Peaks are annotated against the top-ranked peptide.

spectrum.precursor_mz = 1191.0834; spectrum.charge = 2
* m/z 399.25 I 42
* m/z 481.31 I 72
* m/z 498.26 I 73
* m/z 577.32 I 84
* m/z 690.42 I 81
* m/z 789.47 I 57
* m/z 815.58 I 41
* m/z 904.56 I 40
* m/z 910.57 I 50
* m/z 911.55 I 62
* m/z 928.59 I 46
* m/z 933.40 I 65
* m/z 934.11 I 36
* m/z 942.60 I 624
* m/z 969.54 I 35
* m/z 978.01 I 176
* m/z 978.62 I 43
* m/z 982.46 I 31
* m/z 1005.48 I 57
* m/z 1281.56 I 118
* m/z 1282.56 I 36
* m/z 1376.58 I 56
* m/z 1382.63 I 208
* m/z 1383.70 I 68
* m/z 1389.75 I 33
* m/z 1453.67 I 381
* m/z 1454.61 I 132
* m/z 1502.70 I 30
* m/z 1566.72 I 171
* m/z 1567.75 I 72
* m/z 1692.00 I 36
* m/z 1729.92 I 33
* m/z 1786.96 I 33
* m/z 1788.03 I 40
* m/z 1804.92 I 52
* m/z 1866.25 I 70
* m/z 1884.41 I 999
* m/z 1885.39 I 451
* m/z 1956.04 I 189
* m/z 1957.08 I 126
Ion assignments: y6 at 690.42, y7 at 789.47, y8 at 904.56, y9 at 1005.48, y11 at 1281.56, y12 at 1382.63, y13 at 1453.67, y14 at 1566.72, y15 at 1729.92, y17^2+ at 942.60, y18^2+ at 978.01, b5 at 498.26, b8 at 815.58, b9 at 928.59, b13 at 1376.58, b17 at 1804.92, y17-H2O^2+ at 933.40, b5-NH3 at 481.31, b9-H2O at 910.57, b9-NH3 at 911.55, b10-NH3 at 982.46, a4 at 399.25, y5 or b6-H2O at 577.32, y11 isotope at 1282.56, y12 isotope at 1383.70, y13 isotope at 1454.61, y14 isotope at 1567.75
First choice: VNNVAPGYIATEM(ox)TDVLSEDVK
Conf.: 99%
Precursor mass error: +2.3 ppm; Backbone bonds with an ion: 12 of 21; Protein: 3-oxoacyl-[acyl-carrier-protein] reductase (B9G79_09045, A0A1Z3N8A1); Taxon: Bdellovibrio bacteriovorus; Observed mass: 2380.152 Da; Order not shown by the fragments: V1-V4, P6-G7, E12-M13, S18-K22

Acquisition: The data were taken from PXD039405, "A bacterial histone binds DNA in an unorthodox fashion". The sample: organism: Bdellovibrio bacteriovorus; material: cells; extract: sucrose gradient top fraction (soluble cytosolic proteins); method: LTQ Orbitrap Velos, CID, 120 min stepped gradient. Digestion: trypsin. Tandem mass spectra were obtained by CID. Low-resolution MS/MS; allow 0.5 m/z on fragment masses.